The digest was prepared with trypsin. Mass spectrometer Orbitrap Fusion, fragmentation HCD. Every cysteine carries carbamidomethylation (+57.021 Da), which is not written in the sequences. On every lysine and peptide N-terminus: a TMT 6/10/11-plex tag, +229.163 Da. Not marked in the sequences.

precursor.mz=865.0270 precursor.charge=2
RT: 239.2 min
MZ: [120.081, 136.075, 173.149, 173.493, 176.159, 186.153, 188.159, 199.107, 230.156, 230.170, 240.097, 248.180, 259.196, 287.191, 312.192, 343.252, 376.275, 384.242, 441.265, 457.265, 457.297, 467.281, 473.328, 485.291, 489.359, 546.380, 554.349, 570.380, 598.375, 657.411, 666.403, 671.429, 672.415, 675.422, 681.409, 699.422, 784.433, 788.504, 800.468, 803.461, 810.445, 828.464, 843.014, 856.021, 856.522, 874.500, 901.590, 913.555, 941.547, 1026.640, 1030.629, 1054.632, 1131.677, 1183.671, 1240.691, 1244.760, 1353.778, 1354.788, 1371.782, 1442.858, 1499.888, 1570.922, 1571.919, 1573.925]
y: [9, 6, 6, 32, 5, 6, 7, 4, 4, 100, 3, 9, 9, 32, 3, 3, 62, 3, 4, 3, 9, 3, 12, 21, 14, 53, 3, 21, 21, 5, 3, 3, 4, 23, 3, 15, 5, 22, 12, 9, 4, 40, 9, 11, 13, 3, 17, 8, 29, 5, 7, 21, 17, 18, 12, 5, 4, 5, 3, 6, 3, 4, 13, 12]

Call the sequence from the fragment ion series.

A precursor at m/z 865.0270 with charge 2+ means a neutral mass of 1728.039 Da.

y ions read from the C-terminal end; the starting point is water plus a proton (19.018):
y1 376.275: +357.257 = K(+229.16)
y2 489.359: +113.084 = L/I
y3 546.380: +57.021 = G
y4 675.422: +129.042 = E
y5 788.504: +113.082 = L/I
y6 901.590: +113.086 = L/I
y7 1030.629: +129.039 = E
y8 1131.677: +101.048 = T
y9 1244.760: +113.083 = L/I
y11 1442.858: +198.098 = a gap that may be P + T (this step gives no order)
Gap from the last y ion to MH+: 286.19 = G with the terminal +229.16

Take a proton (1.007) as the start and read the b series from the N-terminus:
b1 287.191: +286.184 = G with the terminal +229.16
b2 384.242: +97.051 = P
b3 485.291: +101.049 = T
b4 598.375: +113.084 = L/I
b5 699.422: +101.047 = T
b6 828.464: +129.042 = E
b7 941.547: +113.083 = L/I
b8 1054.632: +113.085 = L/I
b9 1183.671: +129.039 = E
b10 1240.691: +57.020 = G
b11 1353.778: +113.087 = L/I
Delta mass, final b ion to full peptide (MH+ minus water): 357.26 = K(+229.16)

The matched peptide reads GPTLTELLEGLK and has a calculated mass of 1728.044 Da. The masses do not tell L from I, so that choice is not read from the ladders.

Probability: 0.99
Fragment ions: y1 +K = 376.275 | y2 +L = 489.359 | y3 +G = 546.380 | y4 +E = 675.422 | y5 +L = 788.504 | y6 +L = 901.590 | y7 +E = 1030.629 | y8 +T = 1131.677 | y9 +L = 1244.760 | y11 +PT = 1442.858 | b1 +G = 287.191 | b2 +P = 384.242 | b3 +T = 485.291 | b4 +L = 598.375 | b5 +T = 699.422 | b6 +E = 828.464 | b7 +L = 941.547 | b8 +L = 1054.632 | b9 +E = 1183.671 | b10 +G = 1240.691 | b11 +L = 1353.778 | y4-H2O = 657.411 | b3-H2O = 467.281 | b5-H2O = 681.409 | a1 = 259.196 | a3 = 457.297 | a4 = 570.380 | a5 = 671.429 | a6 = 800.468 | a7 = 913.555 | a8 = 1026.640 | prec-H2O^2 = 856.021 | internal PT = 199.107 | internal PTL = 312.192 | internal LTEL = 457.265 | whole tag = 230.170 | prec-H2O^2 iso1 = 856.522 | b11 iso1 = 1354.788